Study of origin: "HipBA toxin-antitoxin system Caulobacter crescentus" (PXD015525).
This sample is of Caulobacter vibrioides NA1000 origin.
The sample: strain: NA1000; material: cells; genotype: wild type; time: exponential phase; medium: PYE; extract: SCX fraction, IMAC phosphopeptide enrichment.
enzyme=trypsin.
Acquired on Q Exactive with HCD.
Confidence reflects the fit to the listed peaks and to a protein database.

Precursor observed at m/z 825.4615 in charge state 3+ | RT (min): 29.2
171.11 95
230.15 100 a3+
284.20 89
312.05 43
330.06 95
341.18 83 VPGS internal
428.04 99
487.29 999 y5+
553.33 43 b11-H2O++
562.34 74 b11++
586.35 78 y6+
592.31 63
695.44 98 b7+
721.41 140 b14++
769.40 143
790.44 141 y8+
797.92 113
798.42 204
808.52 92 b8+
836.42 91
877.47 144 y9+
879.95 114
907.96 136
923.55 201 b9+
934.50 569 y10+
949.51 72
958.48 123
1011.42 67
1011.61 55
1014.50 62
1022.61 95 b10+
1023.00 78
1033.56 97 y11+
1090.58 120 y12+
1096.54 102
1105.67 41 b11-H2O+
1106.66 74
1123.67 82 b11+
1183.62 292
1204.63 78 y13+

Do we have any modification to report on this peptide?
No, there is none to report.

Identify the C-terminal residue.
K, lysine.

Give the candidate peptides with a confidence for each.
GVTKPIVLDVTFNGVGSGFVPGSVK
Confidence in the match: almost certain
Other candidates: none close

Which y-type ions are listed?
y5, y6, y8, y9, y10, y11, y12 and y13.